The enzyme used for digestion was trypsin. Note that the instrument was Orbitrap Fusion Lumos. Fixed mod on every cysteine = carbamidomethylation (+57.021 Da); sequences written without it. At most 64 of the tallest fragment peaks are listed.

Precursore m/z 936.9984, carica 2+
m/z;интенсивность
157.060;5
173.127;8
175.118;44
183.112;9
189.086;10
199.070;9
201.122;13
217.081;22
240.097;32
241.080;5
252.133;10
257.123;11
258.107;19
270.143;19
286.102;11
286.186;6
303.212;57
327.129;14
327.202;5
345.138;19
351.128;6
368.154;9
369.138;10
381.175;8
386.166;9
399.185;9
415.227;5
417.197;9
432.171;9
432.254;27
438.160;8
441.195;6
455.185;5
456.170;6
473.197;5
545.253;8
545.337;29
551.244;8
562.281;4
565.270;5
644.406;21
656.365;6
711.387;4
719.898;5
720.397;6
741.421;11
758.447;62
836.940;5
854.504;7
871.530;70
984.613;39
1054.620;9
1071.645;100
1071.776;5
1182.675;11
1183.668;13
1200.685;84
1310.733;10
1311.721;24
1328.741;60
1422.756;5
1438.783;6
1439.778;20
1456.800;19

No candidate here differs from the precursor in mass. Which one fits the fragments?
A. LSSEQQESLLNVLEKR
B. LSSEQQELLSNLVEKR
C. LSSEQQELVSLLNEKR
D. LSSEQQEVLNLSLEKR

It is A, LSSEQQESLLNVLEKR.

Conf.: very high, 99%
Interpreted peaks:
a2: 173.127
y1: 175.118
b2-H2O: 183.112
internal-SE-CO: 189.086
internal-SE-H2O: 199.070
b2: 201.122
internal-SE: 217.081
internal-EQ-H2O: 240.097
internal-QQ: 257.123
internal-EQ: 258.107
b3-H2O: 270.143
y2-NH3: 286.186
y2: 303.212
internal-SEQ-H2O: 327.129
internal-LNV: 327.202
internal-SEQ: 345.138
internal-EQQ-H2O: 368.154
internal-EQQ: 386.166
b4-H2O: 399.185
y3-NH3: 415.227
b4: 417.197
internal-SSEQ: 432.171
y3: 432.254
internal-SEQQ: 473.197
b5: 545.253
y4: 545.337
y5: 644.406
y11-NH3++: 656.365
y12-H2O++: 719.898
y12-NH3++: 720.397
y6-NH3: 741.421
y6: 758.447
y14++: 836.940
y7-NH3: 854.504
y7: 871.530
y8: 984.613
y9-NH3: 1054.620
y9: 1071.645
y10-H2O: 1182.675
y10-NH3: 1183.668
y10: 1200.685
y11-H2O: 1310.733
y11-NH3: 1311.721
y11: 1328.741
y12-H2O: 1438.783
y12-NH3: 1439.778
y12: 1456.800